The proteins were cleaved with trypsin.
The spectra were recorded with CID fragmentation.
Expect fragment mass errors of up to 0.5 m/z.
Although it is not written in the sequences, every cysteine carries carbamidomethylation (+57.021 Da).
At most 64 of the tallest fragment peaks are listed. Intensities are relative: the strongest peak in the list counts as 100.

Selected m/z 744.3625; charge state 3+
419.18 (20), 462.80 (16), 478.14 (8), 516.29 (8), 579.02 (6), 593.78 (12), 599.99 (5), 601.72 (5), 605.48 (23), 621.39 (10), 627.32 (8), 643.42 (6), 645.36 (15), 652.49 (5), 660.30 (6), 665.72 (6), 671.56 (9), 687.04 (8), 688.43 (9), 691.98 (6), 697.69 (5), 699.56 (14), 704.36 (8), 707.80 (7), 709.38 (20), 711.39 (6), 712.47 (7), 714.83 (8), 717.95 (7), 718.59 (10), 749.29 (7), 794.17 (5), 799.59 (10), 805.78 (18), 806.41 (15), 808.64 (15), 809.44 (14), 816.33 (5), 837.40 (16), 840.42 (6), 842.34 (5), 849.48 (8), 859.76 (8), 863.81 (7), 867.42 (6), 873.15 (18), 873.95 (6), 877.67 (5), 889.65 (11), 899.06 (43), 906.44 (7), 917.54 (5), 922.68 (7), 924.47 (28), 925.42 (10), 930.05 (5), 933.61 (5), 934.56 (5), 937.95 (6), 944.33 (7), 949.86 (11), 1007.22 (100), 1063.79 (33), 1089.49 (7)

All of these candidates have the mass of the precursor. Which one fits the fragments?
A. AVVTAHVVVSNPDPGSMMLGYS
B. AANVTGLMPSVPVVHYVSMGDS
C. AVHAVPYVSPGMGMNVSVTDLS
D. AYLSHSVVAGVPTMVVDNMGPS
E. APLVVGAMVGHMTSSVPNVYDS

Answer: C

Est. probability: 99%
Fragment assignments:
419.18,b8++
462.80,b9++
478.14,b5
516.29,y5-H2O
605.48,b12++
621.39,y6
699.56,b14++
805.78,b16++
837.40,b8
849.48,b17++
899.06,b18++
906.44,b9-H2O
924.47,b9
925.42,b9 iso1
949.86,b19++
1007.22,b20++
1063.79,b21++